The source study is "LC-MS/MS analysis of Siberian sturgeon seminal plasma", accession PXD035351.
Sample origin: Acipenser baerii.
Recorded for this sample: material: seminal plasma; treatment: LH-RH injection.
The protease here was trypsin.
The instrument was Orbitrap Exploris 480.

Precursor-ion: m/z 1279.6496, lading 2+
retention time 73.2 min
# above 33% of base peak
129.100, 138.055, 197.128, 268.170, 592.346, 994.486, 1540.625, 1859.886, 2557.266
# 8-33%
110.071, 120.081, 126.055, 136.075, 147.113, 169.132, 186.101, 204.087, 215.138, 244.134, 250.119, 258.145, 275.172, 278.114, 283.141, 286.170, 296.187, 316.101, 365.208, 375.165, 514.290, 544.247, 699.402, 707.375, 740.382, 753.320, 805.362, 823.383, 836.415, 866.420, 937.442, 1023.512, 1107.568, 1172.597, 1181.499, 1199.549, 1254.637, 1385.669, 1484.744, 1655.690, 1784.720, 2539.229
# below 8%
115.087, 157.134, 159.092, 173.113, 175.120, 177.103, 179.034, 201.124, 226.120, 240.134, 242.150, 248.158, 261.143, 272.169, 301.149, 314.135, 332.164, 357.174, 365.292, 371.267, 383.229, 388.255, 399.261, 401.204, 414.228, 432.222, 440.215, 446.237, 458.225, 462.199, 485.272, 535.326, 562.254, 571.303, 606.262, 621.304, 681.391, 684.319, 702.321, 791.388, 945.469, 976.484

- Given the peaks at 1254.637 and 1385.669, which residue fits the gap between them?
  They sit 131.032 apart, and that matches methionine (M) (residue mass 131.040).

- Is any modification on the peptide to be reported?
  Reportable modification: yes; deamidation on N18.

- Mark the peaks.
  147.113 y1; 275.172 y2; 388.255 y3; 535.326 y4; 592.346 y5; 707.375 y6; 836.415 y7; 994.486 y9; 1107.568 y10; 1254.637 y11; 1385.669 y12; 1484.744 y13; 1859.886 y16; 1172.597 y21++; 215.138 b2; 286.170 b3; 399.261 b4; 514.290 b5; 571.303 b6; 699.402 b7; 258.145 y2-NH3; 976.484 y9-H2O; 791.388 y14-H2O++; 197.128 b2-H2O; 268.170 b3-H2O; 681.391 b7-H2O; 371.267 a4; 242.150 internal LQ; 301.149 internal DGK; 357.174 internal ALDG; 401.204 internal TALD; 446.237 internal GKPY; 606.262 internal PYDVM; 120.081 imm. F; 136.075 imm. Y

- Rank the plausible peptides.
  ITALDGKPYDVMFIGTEN[Deamidated]GFLQK
Chance of being right: 0.99
Competing matches: -

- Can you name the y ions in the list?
  y1, y2, y3, y4, y5, y6, y7, y9, y10, y11, y12, y13, y16 and y21.